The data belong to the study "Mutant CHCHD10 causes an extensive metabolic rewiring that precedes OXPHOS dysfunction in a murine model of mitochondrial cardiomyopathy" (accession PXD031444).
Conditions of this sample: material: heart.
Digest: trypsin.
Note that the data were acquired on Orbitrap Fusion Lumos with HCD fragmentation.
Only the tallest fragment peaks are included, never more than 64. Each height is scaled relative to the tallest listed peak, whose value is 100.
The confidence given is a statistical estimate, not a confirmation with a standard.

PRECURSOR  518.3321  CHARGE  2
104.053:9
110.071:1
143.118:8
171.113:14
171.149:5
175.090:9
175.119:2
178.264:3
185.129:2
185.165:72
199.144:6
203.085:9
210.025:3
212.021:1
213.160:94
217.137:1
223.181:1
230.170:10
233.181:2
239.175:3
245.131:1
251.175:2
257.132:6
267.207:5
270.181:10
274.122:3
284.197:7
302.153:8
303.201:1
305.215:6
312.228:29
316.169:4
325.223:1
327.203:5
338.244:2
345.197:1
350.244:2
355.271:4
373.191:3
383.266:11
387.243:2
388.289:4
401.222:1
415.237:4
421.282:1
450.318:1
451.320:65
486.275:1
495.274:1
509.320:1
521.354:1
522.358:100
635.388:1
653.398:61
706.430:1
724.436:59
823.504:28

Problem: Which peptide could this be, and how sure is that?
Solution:
1. IVVAMAK[+304.2071], very high

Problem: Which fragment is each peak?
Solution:
- 451.320: y1
- 522.358: y2
- 653.398: y3
- 724.436: y4
- 823.504: y5
- 213.160: b2
- 312.228: b3
- 383.266: b4
- 635.388: y3-H2O
- 706.430: y4-H2O
- 185.165: a2
- 355.271: a4
- 143.118: internal-VA-CO
- 171.113: internal-VA
- 171.149: internal-VV-CO
- 175.090: internal-AM-CO
- 199.144: internal-VV
- 203.085: internal-AM
- 270.181: internal-VVA
- 274.122: internal-AMA
- 302.153: internal-VAM
- 373.191: internal-VAMA
- 401.222: internal-VVAM
- 104.053: imm(M)
- 305.215: whole tag

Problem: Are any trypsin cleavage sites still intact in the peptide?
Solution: No, none.

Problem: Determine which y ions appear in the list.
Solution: y1, y2, y3, y4 and y5.